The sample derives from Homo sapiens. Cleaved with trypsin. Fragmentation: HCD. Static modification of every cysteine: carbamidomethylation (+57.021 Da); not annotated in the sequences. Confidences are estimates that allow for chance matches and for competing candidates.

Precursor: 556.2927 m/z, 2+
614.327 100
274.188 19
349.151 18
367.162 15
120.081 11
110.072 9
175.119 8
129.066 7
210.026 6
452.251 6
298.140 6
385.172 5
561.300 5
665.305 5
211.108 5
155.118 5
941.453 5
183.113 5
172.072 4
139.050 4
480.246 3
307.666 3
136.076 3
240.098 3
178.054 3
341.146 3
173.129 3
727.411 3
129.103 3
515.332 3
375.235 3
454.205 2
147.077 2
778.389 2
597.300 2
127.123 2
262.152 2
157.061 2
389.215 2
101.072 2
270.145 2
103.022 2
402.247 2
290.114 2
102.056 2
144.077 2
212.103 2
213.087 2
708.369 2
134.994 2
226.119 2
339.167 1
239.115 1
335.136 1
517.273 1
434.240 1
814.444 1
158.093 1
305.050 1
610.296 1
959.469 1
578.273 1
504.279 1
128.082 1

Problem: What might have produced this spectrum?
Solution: (pyro)-QVSSIPQDVR, secure

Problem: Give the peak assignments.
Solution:
  175.119 y1
  274.188 y2
  389.215 y3
  517.273 y4
  614.327 y5
  307.666 y5^2
  727.411 y6
  814.444 y7
  211.108 b2
  298.140 b3
  385.172 b4
  158.093 y1-NH3
  597.300 y5-NH3
  367.162 b4-H2O
  480.246 b5-H2O
  183.113 a2
  270.145 a3
  226.119 int(PQ)
  341.146 int(PQD)
  101.072 immonium Q

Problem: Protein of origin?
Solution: Zinc finger protein 518A (ZNF518A, Q6AHZ1), residues 864 to 873.

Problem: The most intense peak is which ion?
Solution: The peak at m/z 614.327 is assigned to y5, which represents the last 5 residues (PQDVR), charge 1+.

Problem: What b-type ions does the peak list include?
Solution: b2, b3 and b4.